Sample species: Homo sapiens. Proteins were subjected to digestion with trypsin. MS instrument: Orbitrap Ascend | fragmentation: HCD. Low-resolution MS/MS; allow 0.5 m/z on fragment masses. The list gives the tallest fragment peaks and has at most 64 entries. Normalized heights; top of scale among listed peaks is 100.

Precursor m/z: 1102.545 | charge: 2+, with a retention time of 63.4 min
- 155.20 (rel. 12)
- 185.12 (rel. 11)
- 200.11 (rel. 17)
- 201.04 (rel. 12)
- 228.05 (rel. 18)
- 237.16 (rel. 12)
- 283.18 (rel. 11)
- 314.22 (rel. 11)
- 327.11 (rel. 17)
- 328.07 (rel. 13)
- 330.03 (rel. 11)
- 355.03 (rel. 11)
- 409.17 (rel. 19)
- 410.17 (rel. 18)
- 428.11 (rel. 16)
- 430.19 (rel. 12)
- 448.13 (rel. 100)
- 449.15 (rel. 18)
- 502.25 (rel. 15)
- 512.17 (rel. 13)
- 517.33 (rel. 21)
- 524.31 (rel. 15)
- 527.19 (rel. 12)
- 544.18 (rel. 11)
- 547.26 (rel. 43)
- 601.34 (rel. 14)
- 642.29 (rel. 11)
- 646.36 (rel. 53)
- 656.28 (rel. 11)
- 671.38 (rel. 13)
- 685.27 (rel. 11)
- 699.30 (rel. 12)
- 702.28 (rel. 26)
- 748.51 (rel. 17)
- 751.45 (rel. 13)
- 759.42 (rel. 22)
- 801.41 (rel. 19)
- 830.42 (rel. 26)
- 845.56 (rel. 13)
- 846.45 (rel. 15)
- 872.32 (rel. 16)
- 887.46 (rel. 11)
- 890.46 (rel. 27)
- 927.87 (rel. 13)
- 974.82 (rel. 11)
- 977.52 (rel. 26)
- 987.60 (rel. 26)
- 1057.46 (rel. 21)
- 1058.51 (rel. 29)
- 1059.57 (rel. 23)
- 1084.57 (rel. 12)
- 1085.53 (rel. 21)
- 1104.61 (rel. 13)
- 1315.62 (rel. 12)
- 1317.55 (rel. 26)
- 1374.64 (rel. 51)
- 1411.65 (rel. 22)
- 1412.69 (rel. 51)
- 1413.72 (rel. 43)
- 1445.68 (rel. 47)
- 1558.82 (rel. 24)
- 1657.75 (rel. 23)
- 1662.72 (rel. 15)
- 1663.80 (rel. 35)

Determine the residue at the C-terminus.
Lysine, symbol K.

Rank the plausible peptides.
YFHVVIAGPQDSPFEGGTFK(+8) (99%)

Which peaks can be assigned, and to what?
y1 at 155.20, y5 at 517.33, y8 at 890.46, y9 at 977.52, y12 at 1317.55, y13 at 1374.64, y14 at 1445.68, y16 at 1657.75, b3 at 448.13, b4 at 547.26, b6 at 759.42, b7 at 830.42, b8 at 887.46, b13 at 1411.65, b3-H2O at 430.19, a2 at 283.18, a10 at 1084.57, y6 or b5 at 646.36, b14 or y15 at 1558.82, b3 isotope at 449.15

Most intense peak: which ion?
The peak at m/z 448.13 belongs to b3, i.e. the first 3 residues (YFH), charge 1+.

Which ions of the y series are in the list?
y1, y5, y8, y9, y12, y13, y14 and y16.